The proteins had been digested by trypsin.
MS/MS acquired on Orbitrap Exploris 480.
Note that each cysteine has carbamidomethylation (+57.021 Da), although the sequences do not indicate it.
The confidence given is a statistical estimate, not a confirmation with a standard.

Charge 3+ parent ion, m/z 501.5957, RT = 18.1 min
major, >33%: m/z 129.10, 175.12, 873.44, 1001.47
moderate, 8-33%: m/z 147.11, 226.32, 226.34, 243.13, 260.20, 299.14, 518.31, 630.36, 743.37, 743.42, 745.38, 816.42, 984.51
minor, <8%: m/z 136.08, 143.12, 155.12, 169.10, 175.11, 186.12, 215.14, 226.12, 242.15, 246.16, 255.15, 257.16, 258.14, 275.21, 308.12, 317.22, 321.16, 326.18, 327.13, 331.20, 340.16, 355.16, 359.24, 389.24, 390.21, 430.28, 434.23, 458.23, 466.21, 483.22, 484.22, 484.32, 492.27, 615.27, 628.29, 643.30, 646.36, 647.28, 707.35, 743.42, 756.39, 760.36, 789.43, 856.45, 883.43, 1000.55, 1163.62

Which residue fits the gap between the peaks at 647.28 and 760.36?
For a gap of 113.08, the match is leucine or isoleucine (L/I), with residue mass 113.08.

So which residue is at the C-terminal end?
Arginine (R).

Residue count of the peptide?
13 residues.

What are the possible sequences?
1) TTHYGSLPQKSQR [99%]

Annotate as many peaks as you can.
136.08 is immonium Y; 175.11 is a2; 175.12 is y1; 340.16 is b3; 390.21 is y3; 434.23 is y11 3+; 492.27 is y9-NH3 2+; 518.31 is y4; 646.36 is y5; 647.28 is b6; 743.42 is y6; 760.36 is b7; 1000.55 is y9; 1163.62 is y10